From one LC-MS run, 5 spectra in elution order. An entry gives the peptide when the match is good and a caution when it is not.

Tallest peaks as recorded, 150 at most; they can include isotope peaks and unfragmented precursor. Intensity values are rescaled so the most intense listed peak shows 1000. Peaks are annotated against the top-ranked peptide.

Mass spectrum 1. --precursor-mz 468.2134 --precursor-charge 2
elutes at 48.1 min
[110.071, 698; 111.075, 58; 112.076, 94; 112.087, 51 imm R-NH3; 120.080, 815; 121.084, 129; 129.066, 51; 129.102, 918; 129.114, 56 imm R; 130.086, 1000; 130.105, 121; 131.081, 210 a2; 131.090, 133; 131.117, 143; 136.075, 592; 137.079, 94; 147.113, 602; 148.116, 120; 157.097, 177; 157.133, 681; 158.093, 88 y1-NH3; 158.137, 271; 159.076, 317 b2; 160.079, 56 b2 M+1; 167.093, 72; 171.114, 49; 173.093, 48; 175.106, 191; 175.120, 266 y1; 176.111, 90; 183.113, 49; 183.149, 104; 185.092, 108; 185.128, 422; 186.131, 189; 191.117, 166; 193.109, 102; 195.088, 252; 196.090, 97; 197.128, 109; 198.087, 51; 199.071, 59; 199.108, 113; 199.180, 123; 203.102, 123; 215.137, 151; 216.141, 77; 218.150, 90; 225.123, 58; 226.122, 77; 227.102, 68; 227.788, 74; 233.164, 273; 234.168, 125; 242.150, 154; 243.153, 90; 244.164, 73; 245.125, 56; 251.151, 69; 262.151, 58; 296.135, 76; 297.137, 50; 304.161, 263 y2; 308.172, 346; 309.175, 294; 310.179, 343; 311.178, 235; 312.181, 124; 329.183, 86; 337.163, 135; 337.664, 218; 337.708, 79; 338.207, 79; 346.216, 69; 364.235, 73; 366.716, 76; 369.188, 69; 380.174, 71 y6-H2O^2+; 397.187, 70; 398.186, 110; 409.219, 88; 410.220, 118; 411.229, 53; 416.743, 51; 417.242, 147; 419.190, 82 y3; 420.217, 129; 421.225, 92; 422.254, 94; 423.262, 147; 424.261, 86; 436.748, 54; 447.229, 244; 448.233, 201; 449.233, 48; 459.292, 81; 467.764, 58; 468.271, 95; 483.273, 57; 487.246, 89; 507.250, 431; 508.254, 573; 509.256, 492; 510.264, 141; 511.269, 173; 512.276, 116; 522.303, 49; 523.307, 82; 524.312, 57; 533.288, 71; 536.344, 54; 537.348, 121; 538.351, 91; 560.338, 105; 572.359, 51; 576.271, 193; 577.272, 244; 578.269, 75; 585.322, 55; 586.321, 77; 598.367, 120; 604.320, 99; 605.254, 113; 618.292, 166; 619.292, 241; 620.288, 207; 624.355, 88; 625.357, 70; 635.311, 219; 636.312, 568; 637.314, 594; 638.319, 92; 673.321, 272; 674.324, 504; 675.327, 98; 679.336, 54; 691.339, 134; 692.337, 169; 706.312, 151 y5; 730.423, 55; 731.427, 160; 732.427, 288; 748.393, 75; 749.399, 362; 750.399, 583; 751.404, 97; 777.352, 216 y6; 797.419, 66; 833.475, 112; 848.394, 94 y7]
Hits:
- SAATWDER (medium)

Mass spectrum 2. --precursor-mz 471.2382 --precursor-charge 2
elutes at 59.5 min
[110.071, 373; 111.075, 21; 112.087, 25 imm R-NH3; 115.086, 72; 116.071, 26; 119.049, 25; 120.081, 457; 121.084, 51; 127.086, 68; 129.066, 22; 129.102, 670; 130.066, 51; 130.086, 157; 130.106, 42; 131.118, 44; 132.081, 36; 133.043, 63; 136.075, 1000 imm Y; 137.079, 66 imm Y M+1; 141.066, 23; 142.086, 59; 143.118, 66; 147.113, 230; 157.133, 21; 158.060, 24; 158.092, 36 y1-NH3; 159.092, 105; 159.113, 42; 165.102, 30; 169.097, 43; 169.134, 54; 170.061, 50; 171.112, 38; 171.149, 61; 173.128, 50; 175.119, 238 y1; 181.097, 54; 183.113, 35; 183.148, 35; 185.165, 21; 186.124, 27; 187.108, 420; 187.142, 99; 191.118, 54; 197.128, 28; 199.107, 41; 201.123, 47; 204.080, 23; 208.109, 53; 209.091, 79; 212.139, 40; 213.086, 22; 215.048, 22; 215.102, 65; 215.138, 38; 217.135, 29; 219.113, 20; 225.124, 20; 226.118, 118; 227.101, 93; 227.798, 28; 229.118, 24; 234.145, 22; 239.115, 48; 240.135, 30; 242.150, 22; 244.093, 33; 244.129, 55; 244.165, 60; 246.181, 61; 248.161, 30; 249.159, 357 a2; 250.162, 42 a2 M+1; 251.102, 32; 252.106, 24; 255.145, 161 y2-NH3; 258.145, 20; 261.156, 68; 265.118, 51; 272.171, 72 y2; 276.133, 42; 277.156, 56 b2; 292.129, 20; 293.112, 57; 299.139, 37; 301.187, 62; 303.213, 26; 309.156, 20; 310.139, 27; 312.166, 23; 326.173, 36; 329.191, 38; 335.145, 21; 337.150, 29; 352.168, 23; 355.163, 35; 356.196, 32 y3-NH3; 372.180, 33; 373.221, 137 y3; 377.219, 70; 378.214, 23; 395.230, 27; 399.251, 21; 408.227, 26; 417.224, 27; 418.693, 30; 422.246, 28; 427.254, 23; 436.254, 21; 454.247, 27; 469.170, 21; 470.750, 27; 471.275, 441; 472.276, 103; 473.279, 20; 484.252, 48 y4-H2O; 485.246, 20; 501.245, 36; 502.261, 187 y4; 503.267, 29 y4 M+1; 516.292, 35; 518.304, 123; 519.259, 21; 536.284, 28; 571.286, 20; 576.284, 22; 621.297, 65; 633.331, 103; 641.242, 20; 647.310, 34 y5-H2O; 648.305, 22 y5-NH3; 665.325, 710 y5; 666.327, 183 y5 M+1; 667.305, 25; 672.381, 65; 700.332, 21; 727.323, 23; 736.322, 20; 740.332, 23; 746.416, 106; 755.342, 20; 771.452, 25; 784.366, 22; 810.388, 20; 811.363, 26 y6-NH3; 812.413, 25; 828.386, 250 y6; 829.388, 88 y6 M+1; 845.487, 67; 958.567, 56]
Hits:
- LYYETPR (high)
Elemental formula: C44H64N10O13 | Order not fixed by the main ion series: none

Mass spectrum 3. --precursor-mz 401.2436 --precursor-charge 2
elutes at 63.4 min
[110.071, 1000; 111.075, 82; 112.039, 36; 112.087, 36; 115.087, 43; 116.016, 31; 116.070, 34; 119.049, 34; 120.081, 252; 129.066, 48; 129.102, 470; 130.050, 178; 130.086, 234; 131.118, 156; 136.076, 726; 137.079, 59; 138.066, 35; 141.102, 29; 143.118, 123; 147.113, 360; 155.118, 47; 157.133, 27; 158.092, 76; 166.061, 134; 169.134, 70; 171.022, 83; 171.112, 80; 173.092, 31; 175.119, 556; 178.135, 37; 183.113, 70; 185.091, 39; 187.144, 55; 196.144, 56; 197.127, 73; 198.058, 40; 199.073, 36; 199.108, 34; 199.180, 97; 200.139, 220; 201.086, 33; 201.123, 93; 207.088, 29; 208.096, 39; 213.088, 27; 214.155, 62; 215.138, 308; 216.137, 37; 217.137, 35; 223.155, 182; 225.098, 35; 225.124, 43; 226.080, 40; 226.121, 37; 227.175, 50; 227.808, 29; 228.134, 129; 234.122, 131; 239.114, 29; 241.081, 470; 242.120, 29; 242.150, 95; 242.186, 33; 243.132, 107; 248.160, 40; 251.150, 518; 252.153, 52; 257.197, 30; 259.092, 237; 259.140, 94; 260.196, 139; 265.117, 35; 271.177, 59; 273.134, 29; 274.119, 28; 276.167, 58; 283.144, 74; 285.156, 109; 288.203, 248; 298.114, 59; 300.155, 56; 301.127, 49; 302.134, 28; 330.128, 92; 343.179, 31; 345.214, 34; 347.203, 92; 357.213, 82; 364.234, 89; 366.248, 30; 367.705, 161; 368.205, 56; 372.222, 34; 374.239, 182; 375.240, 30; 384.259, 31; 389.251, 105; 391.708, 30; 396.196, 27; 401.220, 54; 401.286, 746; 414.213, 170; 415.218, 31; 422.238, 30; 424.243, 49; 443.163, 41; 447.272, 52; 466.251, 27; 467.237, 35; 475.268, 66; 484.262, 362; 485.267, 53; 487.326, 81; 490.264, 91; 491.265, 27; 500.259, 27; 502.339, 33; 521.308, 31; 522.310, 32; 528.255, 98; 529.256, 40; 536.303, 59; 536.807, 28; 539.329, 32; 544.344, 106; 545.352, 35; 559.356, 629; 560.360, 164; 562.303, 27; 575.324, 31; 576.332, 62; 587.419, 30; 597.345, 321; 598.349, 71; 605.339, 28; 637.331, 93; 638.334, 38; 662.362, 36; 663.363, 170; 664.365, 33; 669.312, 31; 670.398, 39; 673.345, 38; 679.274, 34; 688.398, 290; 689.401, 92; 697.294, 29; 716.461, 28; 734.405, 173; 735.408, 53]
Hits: no reliable match
Some peaks fit a peptide that may have been co-isolated: LHYNEGLNIK [z=3] - y1 147.11, b2 251.15, y2 260.20, y3 374.24, b3 414.21, y4 487.33, b4 528.26, y5 544.34

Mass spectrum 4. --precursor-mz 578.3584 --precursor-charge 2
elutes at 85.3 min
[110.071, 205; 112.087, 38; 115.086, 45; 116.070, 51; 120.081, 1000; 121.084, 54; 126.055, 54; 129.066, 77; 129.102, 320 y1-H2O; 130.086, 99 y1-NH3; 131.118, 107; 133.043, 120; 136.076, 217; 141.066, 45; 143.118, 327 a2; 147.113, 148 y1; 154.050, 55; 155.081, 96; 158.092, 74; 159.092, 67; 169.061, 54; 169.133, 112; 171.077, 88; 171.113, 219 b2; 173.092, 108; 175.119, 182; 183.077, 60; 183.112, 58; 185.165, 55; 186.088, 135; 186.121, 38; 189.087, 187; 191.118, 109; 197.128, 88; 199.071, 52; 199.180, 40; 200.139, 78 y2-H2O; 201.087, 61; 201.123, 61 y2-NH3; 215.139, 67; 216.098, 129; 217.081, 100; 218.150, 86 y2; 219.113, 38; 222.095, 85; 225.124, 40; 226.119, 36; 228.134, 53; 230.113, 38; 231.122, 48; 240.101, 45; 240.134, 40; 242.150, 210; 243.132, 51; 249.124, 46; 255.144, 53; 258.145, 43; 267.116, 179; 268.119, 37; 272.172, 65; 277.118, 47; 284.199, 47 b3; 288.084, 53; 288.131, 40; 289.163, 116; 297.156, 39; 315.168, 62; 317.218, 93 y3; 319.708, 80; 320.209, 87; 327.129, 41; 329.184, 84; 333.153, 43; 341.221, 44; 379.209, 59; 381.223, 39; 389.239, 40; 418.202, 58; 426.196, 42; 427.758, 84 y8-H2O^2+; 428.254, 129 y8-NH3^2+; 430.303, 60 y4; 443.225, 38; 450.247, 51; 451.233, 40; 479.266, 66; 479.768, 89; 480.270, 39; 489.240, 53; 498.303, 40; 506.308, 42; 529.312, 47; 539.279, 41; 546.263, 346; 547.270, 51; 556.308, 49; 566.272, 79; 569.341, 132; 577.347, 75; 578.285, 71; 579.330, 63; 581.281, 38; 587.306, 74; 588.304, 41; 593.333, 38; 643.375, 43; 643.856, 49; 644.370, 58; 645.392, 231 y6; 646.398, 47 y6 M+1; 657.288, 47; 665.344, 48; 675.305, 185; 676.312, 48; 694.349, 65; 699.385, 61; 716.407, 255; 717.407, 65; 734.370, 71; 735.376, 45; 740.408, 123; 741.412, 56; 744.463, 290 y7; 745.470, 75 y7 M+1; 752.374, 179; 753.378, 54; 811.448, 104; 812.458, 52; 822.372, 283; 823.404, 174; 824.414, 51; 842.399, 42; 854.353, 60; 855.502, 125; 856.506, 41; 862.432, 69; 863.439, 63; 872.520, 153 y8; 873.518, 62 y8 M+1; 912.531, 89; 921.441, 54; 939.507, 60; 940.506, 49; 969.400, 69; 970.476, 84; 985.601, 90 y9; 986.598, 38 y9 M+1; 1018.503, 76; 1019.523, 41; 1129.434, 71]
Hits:
- AVIQVSQIVAK (high)
Elemental formula: C52H94N14O15 | Order not fixed by the main ion series: A1-V2, S6-Q7
Probably mixed in: KIQQAFPVFEGAEGGR [z=3] - y1 175.12, y3 289.16, y4 418.20, y5 489.24, b4 498.30, y6 546.26, b5 569.34, y7 675.31, b6 716.41, y8 822.37, b8 912.53, y9 921.44

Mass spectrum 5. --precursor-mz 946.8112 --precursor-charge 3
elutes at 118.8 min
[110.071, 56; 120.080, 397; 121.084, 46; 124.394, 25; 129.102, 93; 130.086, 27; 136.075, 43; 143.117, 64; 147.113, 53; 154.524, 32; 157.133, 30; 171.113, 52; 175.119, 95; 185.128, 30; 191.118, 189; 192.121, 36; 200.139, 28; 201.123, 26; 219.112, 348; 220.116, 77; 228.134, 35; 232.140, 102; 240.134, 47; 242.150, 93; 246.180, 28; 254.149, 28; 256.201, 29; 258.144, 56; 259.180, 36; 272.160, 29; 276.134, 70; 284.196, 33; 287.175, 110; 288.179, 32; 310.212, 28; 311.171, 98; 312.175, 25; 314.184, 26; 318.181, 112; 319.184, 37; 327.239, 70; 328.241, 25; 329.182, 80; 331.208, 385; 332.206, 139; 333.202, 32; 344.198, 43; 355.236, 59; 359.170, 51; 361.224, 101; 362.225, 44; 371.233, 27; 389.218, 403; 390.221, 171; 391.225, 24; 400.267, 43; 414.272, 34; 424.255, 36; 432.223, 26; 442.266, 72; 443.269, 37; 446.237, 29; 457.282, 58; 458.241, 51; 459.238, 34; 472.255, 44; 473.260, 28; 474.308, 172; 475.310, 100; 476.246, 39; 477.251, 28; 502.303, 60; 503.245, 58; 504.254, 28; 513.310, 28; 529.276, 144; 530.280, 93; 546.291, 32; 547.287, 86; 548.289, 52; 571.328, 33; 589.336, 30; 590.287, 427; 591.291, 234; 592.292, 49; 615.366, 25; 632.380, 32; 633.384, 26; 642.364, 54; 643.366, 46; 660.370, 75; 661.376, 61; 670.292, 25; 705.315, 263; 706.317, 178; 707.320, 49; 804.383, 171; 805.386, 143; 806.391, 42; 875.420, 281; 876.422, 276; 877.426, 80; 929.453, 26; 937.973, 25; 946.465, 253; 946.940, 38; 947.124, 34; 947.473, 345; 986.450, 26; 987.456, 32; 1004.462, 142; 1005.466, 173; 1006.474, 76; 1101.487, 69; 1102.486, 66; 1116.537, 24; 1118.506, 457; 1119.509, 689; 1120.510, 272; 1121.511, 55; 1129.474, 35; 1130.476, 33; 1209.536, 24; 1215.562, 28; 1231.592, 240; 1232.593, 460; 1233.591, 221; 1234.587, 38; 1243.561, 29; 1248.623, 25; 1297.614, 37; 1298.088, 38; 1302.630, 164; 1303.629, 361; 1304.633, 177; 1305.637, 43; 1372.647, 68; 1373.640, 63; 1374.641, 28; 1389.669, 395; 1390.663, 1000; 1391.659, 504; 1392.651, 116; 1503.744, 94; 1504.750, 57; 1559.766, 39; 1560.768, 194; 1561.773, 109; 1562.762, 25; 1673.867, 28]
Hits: none found
Some peaks fit a peptide that may have been co-isolated: FALGISAINEAVDSGDVGR [z=2] - y1 175.12, b2 219.11, y2 232.14, y3 331.21, b4 389.22, y4 446.24, b5 502.30, b6 589.34, y6 590.29, b7 660.37, y7 705.32, y8 804.38, y9 875.42, y10 1004.46, y11 1118.51, y12 1231.59, y13 1302.63, y14 1389.67, y16 1559.77

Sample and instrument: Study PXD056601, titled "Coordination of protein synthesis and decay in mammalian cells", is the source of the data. Source organism: Mus musculus. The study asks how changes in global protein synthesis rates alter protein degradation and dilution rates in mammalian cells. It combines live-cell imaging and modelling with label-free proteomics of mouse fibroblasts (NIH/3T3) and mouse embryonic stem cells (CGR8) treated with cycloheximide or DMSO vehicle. FASP digestion (TCEP reduction, iodoacetamide alkylation, trypsin/LysC), C18 StageTip desalting; nanoLC on 50 cm C18 column, 150 min gradient, Orbitrap Exploris 480, data-dependent HCD acquisition, label-free quantification. Protein digestion was performed with trypsin. Instrument: Orbitrap Exploris 480; fragmentation: HCD.